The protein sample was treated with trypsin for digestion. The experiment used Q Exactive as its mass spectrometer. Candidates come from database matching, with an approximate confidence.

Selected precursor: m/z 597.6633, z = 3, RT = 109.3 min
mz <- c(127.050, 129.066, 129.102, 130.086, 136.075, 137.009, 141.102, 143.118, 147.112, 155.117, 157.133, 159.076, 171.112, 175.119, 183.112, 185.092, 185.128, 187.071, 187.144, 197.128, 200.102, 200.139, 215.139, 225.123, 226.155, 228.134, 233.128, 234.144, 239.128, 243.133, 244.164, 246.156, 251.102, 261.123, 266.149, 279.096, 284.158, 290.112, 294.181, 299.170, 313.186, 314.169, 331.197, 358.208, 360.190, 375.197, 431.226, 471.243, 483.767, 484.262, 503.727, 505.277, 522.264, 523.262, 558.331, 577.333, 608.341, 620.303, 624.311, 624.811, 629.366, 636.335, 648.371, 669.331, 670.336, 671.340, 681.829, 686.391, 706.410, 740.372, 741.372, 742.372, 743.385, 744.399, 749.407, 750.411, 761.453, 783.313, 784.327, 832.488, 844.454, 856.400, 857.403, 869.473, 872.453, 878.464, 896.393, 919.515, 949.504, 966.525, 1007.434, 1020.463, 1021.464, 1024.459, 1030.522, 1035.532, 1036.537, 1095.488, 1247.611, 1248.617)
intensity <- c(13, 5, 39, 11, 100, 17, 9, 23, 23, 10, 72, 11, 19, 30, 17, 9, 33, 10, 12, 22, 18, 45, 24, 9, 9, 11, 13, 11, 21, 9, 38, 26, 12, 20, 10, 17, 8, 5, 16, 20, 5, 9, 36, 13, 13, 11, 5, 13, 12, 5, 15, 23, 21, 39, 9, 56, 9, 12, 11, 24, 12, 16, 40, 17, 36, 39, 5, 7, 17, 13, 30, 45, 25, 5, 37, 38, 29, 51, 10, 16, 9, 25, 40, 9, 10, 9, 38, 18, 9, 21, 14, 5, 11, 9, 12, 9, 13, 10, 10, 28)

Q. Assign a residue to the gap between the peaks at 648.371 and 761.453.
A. Difference 113.082, in line with leucine or isoleucine (L/I) (residue mass 113.084).

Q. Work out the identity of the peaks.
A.
129.102 y1-H2O+
130.086 y1-NH3+
147.112 y1+
197.128 y3++
294.181 y2+
471.243 b10-H2O++
558.331 b5+
577.333 y5+
629.366 b6+
648.371 y6+
686.391 b7+
749.407 b16++
761.453 y7+
832.488 y8+
844.454 a9+
872.453 b9+
919.515 y9+
1030.522 b11+

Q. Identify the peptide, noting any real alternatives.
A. RKTTAAGGESALAPSVFK
Reliability: 99%
Not ruled out: none

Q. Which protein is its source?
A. Microtubule-associated protein (MAP2, F6Y384, Macaca mulatta), residues 1504 to 1521; it is shared, with other genes numbering 1.

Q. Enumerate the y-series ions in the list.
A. y1, y2, y3, y5, y6, y7, y8 and y9.

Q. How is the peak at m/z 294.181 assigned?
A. That peak, m/z 294.181, is y2+: the last 2 residues (FK), charge 1+.

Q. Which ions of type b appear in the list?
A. b5, b6, b7, b9, b11 and b16.